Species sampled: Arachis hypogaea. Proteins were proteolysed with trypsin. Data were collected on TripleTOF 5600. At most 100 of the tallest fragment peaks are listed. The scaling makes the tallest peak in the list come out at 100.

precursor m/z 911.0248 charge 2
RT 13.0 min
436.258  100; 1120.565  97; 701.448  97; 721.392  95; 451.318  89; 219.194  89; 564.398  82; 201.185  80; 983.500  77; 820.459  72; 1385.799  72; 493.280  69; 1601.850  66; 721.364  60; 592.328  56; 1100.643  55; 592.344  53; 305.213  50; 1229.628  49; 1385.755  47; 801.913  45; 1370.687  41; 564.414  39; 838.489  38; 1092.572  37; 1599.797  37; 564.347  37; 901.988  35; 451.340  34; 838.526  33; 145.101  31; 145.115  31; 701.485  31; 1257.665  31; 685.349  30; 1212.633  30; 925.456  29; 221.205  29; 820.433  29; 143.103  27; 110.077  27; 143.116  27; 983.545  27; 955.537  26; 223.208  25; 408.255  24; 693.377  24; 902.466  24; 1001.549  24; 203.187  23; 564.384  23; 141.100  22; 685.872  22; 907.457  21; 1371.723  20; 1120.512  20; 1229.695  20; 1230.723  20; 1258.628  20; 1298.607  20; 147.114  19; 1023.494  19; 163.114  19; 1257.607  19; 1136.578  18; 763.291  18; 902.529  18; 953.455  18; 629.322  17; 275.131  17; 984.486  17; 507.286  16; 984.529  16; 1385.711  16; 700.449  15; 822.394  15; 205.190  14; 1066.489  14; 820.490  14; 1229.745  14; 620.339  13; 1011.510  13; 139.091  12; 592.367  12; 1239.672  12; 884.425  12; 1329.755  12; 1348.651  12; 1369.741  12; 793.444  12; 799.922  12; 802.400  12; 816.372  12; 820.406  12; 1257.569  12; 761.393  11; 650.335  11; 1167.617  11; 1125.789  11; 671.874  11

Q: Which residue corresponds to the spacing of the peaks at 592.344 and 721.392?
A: gap=129.048; residue=glutamate (E); residue mass=129.043

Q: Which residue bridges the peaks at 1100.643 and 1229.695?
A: That is a gap of 129.052, so it matches glutamate (E) (residue mass 129.043).

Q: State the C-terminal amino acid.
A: It is lysine (K).

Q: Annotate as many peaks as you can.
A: 451.318: y1 +K[+304.2054], 564.398: y2 +L, 701.448: y3 +H, 838.526: y4 +H, 1100.643: y6 +VY, 1229.695: y7 +E, 1385.799: y9 +GV, 436.258: b1 +[+304.2054]-M, 493.280: b2 +G, 592.344: b3 +V, 721.392: b4 +E, 820.459: b5 +V, 983.500: b6 +Y, 1120.565: b7 +H, 629.322: b8^2 +H, 685.872: b9^2 +L, 408.255: a1, 564.347: a3, 305.213: cleaved tag

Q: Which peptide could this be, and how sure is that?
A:
1. [+304.2054]-MGVEVYHHLK[+304.2054], probability 99%

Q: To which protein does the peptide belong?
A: phosphopyruvate hydratase (Ahy_B05g074162, A0A444YY24), residues 189 to 198 (not unique: other genes encoding it, 3).

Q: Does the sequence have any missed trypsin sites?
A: None present.

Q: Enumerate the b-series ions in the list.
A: b1, b2, b3, b4, b5, b6, b7, b8 and b9.

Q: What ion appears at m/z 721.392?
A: Assignment for m/z 721.392: b4, i.e. the first 4 residues (MGVE), charge 1+.